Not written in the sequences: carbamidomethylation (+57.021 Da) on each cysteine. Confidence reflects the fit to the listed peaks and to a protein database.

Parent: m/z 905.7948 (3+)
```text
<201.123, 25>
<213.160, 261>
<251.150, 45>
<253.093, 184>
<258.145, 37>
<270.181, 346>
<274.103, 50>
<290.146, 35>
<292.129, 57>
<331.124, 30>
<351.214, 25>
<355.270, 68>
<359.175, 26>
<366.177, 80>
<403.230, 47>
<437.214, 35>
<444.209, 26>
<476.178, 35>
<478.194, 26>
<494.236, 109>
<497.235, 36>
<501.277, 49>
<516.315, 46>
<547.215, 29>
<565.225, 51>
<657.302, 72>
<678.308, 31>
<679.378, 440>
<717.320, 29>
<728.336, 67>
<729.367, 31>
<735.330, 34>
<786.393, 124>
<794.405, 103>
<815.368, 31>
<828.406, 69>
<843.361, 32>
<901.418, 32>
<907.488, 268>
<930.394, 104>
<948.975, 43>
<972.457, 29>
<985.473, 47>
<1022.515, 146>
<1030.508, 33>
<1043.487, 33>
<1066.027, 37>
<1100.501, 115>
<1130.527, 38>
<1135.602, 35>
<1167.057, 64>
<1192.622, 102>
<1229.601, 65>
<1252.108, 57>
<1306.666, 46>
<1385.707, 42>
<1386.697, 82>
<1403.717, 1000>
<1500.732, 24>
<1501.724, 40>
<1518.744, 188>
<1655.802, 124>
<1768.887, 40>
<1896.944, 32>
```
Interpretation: IVGISDAYGALHDPNGLDIDYLLDR
Match confidence: 0.99
Mods: none; Formula: C121H187N31O40; Precursor mass error: +2.7 ppm; Bonds covered: 20 of 24; From protein: NAD-specific glutamate dehydrogenase (gluD, Q99VD0); Measured neutral mass: 2714.363 Da
Fragment matches:
int IS: 201.123
b2: 213.160
int LH: 251.150
int HD: 253.093
int GIS: 258.145
b3: 270.181
int SDA: 274.103
y2: 290.146
int AYG: 292.129
int LHD: 366.177
y3: 403.230
int ALHD: 437.214
int PNGLD: 497.235
y4: 516.315
y5: 679.378
y6: 794.405
y14(2+): 828.406
y7: 907.488
y17(2+): 948.975
y8: 1022.515
y18(2+): 1030.508
y19(2+): 1066.027
y9: 1135.602
y21(2+): 1167.057
y10: 1192.622
y23(2+): 1252.108
y11: 1306.666
y12-H2O: 1385.707
y12-NH3: 1386.697
y12: 1403.717
y13-H2O: 1500.732
y13-NH3: 1501.724
y13: 1518.744
y14: 1655.802
y15: 1768.887
y17: 1896.944

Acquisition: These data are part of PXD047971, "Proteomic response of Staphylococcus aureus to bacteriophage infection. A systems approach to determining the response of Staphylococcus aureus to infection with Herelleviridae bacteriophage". The sample was prepared from Staphylococcus aureus. Recorded for this sample: strain: SA191REV (sequence type 239); material: cells; medium: LB. Digestion of the proteins employed trypsin. Recorded on Q Exactive HF.